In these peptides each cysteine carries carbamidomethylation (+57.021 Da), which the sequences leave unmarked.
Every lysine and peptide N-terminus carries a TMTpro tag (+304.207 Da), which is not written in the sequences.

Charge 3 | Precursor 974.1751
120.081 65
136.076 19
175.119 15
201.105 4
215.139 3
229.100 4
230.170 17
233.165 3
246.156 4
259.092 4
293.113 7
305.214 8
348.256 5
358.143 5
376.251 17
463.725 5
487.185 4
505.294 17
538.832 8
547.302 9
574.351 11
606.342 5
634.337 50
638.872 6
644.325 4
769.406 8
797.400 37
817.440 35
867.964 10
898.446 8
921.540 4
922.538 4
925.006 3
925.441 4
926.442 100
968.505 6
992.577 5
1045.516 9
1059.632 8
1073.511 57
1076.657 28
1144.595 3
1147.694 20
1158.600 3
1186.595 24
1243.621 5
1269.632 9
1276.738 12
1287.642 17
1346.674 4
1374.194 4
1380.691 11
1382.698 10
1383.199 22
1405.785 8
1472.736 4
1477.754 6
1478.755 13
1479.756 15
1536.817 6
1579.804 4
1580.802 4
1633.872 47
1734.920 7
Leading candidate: AEEYEFLTPMEEAPKGMLAR
Conf.: 0.99
Modified residues: only the fixed ones
Chemical formula: C118[13C]14H208N26[15N]4O39S2
Monoisotopic mass: 2919.5007 Da
Share of listed intensity explained: 83%
Cleavages seen: 16 of 19
Source protein: Rho GDP-dissociation inhibitor 1 (Arhgdia, Q99PT1)
Measured neutral mass: 2919.503 Da
Stretches of unproven order: P14-K15, G16-L18
Annotated peaks:
  120.081 F immonium
  136.076 Y immonium
  175.119 y1
  201.105 internal PM-CO
  215.139 internal LT
  229.100 internal PM
  246.156 y2
  259.092 internal EE
  293.113 internal EY
  305.214 intact tag
  348.256 a1
  358.143 internal PME
  376.251 b1
  487.185 internal PMEE
  505.294 b2
  538.832 y7^2+
  547.302 y5
  574.351 y8^2+
  606.342 a3
  634.337 b3
  638.872 y9^2+
  769.406 a4
  797.400 b4
  817.440 y12^2+
  867.964 y13^2+
  898.446 a5
  926.442 b5
  968.505 prec-NH3^3+
  1045.516 a6
  1059.632 y7-NH3
  1073.511 b6
  1076.657 y7
  1147.694 y8
  1158.600 a7
  1186.595 b7
  1269.632 b8-H2O
  1276.738 y9
  1287.642 b8
  1405.785 y10
  1536.817 y11
  1633.872 y12
  1734.920 y13

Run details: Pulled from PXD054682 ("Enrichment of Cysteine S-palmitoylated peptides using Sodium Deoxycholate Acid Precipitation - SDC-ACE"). Species in the dataset: Acyrthosiphon pisum and Mus musculus. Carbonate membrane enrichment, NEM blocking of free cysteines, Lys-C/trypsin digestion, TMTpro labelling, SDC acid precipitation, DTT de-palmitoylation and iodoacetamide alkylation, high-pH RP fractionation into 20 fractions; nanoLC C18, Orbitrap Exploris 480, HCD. Experimental condition: material: tissue membrane protein fraction (pooled TMT mix of six tissues); tmt channels: kidney, heart, brain, liver, brown adipose tissue, white adipose tissue (2 replicates each), tissue mixture; extract: SDC-ACE enriched de-palmitoylated peptides; method: TMTpro labelling, high pH RP fractionation, Orbitrap Exploris 480, HCD; fraction: high pH fraction 04. For digestion, trypsin was used. MS2 fragmentation method: HCD.